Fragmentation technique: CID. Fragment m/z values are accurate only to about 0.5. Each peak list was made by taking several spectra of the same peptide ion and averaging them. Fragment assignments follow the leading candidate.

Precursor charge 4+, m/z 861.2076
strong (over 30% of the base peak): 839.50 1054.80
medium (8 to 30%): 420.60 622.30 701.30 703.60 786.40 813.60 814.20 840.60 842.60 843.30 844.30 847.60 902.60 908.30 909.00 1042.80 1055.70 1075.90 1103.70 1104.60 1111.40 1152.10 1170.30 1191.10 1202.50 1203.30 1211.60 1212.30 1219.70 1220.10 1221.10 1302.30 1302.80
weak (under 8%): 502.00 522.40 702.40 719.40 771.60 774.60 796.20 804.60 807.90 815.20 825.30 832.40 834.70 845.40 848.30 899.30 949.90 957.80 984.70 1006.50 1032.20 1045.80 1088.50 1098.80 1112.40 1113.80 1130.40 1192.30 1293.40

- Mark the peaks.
  839.50,y8+
502.00,y9++ +Y
1103.70,y10+ +T
842.60,y16++
1054.80,y20++
703.60,y20+++
1111.40,y21++ +I
1191.10,y22++ +C[Carbamidomethyl]
1220.10,y23++ +G
813.60,y23+++
719.40,b6+
832.40,b7+ +L
908.30,b17++
1113.80,b21++
1170.30,b22++ +I
1221.10,b23++ +T
1302.30,b24++ +Y
701.30,b6-H2O+
702.40,b6-H2O+ isotope
840.60,y8+ isotope

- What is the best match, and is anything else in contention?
  1. EAYQNILATGC[Carbamidomethyl]IPLTLGGDHTITYPILQAVAK (0.99)

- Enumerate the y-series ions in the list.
  y8, y9, y10, y16, y20, y21, y22 and y23.

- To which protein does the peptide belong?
  Guanidino acid hydrolase, mitochondrial (Agmat, Q0D2L3), residues 144 to 175.